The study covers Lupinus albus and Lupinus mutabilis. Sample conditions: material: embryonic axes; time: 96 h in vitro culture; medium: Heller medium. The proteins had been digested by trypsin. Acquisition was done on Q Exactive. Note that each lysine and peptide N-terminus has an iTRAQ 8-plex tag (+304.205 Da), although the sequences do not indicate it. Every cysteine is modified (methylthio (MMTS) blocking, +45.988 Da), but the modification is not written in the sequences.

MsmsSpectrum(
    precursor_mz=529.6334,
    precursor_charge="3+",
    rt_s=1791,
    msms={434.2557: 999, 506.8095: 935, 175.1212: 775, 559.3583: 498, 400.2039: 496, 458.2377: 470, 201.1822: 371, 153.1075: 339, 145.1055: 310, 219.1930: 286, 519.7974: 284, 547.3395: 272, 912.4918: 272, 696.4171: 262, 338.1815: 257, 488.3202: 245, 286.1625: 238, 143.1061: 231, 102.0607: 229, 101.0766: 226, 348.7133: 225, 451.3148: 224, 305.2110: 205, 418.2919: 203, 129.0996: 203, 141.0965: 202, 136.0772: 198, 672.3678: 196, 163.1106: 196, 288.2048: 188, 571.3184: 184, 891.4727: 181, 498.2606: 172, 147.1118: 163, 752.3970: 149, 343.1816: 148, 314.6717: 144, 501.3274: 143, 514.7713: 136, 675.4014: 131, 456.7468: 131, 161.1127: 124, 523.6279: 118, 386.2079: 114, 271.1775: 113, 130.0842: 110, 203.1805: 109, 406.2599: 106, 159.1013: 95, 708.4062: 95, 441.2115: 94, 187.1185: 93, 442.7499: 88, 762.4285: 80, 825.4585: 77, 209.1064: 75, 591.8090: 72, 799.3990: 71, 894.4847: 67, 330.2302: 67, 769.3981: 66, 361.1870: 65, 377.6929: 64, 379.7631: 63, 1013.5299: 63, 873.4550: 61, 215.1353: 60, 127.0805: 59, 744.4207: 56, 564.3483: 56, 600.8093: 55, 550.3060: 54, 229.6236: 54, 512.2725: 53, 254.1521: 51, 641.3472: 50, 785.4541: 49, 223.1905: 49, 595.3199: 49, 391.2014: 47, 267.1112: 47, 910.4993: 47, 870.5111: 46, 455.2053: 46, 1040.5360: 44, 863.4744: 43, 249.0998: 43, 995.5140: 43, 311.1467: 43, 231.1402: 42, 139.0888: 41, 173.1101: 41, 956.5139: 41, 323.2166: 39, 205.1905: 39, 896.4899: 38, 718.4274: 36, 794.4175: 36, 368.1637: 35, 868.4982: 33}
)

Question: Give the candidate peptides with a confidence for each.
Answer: EIQSEHATVIR - confident, 99%

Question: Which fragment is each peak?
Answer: b1 (434.2557); y1 (175.1212); y5 (559.3583); b2 (547.3395); y8 (912.4918); y6 (696.4171); y4 (488.3202); y6++ (348.7133); tag ion (305.2110); y2 (288.2048); b5 (891.4727); b6++ (514.7713); b3 (675.4014); y8++ (456.7468); precursor-H2O+++ (523.6279); y2-NH3 (271.1775); a1 (406.2599); b4 (762.4285); y7 (825.4585); b8-H2O++ (591.8090); y8-H2O (894.4847); b5-H2O (873.4550); b4-H2O (744.4207); b8++ (600.8093); y9-NH3++ (512.2725); b9-H2O++ (641.3472); a5 (863.4744)

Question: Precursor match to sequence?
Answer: We calculate m/z 529.6316, so the error is +3.3 ppm.

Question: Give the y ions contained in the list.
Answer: y1, y2, y4, y5, y6, y7 and y8.

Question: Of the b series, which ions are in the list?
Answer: b1, b2, b3, b4, b5, b6 and b8.

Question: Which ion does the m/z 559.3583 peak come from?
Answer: Peak at m/z 559.3583, assigned y5: the last 5 residues (ATVIR), charge 1+.